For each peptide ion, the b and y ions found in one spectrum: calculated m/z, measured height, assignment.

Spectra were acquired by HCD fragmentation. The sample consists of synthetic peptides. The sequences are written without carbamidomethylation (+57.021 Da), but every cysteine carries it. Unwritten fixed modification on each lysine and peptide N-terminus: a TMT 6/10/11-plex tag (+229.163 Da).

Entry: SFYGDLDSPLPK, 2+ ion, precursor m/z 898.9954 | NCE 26
```text
317.202 Th / 10 b1
376.276 Th / 4 y1
464.271 Th / 13 b2
473.328 Th / 100 y2
586.413 Th / 3 y3
627.334 Th / 13 b3
683.465 Th / 22 y4
684.355 Th / 4 b4
770.497 Th / 68 y5
799.382 Th / 43 b5
885.524 Th / 8 y6
912.466 Th / 8 b6
998.608 Th / 23 y7
1027.493 Th / 61 b7
1113.635 Th / 2 y8
1114.525 Th / 15 b8
1170.657 Th / 7 y9
1211.578 Th / 2 b9
1324.662 Th / 26 b10
1333.720 Th / 5 y10
1480.788 Th / 3 y11
```

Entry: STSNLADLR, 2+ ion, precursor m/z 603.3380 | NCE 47
```text
175.119 Th / 48 y1
288.203 Th / 100 y2
317.202 Th / 10 b1
403.230 Th / 2 y3
418.250 Th / 7 b2
505.282 Th / 9 b3
619.325 Th / 27 b4
732.409 Th / 6 b5
803.446 Th / 2 b6
918.473 Th / 4 b7
```

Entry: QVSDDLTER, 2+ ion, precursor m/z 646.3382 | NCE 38
```text
175.119 Th / 95 y1
304.162 Th / 9 y2
358.229 Th / 67 b1
405.209 Th / 7 y3
457.297 Th / 28 b2
518.293 Th / 100 y4
544.329 Th / 10 b3
633.320 Th / 57 y5
659.356 Th / 44 b4
748.347 Th / 4 y6
774.383 Th / 95 b5
835.379 Th / 16 y7
887.467 Th / 21 b6
934.448 Th / 21 y8
988.515 Th / 8 b7
1117.557 Th / 12 b8
```

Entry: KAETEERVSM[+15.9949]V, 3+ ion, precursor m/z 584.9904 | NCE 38
```text
118.086 Th / 13 y1
265.122 Th / 9 y2
294.218 Th / 36 b1^2+
329.736 Th / 18 b2^2+
352.154 Th / 6 y3
394.258 Th / 71 b3^2+
444.781 Th / 24 b4^2+
509.303 Th / 100 b5^2+
573.824 Th / 69 b6^2+
587.428 Th / 4 b1
607.323 Th / 4 y5
651.875 Th / 4 b7^2+
744.925 Th / 6 b9^2+
865.408 Th / 3 y7
966.456 Th / 4 y8
1146.641 Th / 3 b6
1166.536 Th / 3 y10
```

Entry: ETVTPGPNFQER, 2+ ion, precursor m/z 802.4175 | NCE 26
```text
175.119 Th / 29 y1
304.162 Th / 2 y2
359.213 Th / 39 b1
432.220 Th / 2 y3
460.260 Th / 25 b2
472.733 Th / 2 y8^2+
559.329 Th / 47 b3
579.289 Th / 3 y4
660.377 Th / 100 b4
757.429 Th / 2 b5
814.451 Th / 9 b6
847.406 Th / 6 y7
944.458 Th / 88 y8
1025.547 Th / 6 b8
1045.506 Th / 36 y9
1144.575 Th / 14 y10
1172.615 Th / 4 b9
1245.622 Th / 26 y11
1300.673 Th / 3 b10
1429.716 Th / 13 b11
```

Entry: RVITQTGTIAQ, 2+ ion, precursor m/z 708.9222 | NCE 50
```text
147.076 Th / 100 y1
218.114 Th / 37 y2
386.271 Th / 41 b1
414.269 Th / 24 b5^2+
464.793 Th / 13 b6^2+
485.340 Th / 8 b2
493.303 Th / 18 b7^2+
598.424 Th / 4 b3
699.471 Th / 10 b4
827.530 Th / 7 b5
928.578 Th / 2 b6
985.599 Th / 4 b7
1086.647 Th / 1 b8
```

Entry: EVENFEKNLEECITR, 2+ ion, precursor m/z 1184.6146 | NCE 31
```text
175.119 Th / 19 y1
359.213 Th / 26 b1
458.281 Th / 21 b2
549.281 Th / 35 y4
587.324 Th / 33 b3
678.324 Th / 45 y5
696.379 Th / 27 y9^2+
701.367 Th / 23 b4
807.367 Th / 24 y6
834.435 Th / 17 y11^2+
845.956 Th / 14 b10^2+
848.435 Th / 21 b5
891.456 Th / 66 y12^2+
920.451 Th / 19 y7
955.978 Th / 19 y13^2+
977.478 Th / 40 b6
990.493 Th / 34 b12^2+
1005.512 Th / 100 y14^2+
1034.494 Th / 25 y8
1047.035 Th / 23 b13^2+
1097.559 Th / 30 b14^2+
1334.736 Th / 20 b7
1391.751 Th / 46 y9
1520.794 Th / 17 y10
1561.863 Th / 19 b9
1690.905 Th / 28 b10
1781.905 Th / 32 y12
1819.948 Th / 24 b11
1910.948 Th / 12 y13
```

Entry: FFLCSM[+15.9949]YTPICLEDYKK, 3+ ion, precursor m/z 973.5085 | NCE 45
```text
367.270 Th / 2 y2^2+
376.276 Th / 40 y1
377.239 Th / 76 b1
448.802 Th / 15 y3^2+
506.316 Th / 4 y4^2+
524.307 Th / 100 b2
637.391 Th / 62 b3
733.534 Th / 9 y2
797.422 Th / 38 b4
812.463 Th / 7 y9^2+
884.454 Th / 40 b5
896.597 Th / 23 y3
1011.624 Th / 7 y4
1031.489 Th / 6 b6
1140.667 Th / 9 y5
1253.751 Th / 5 y6
1413.781 Th / 4 y7
1623.918 Th / 3 y9
```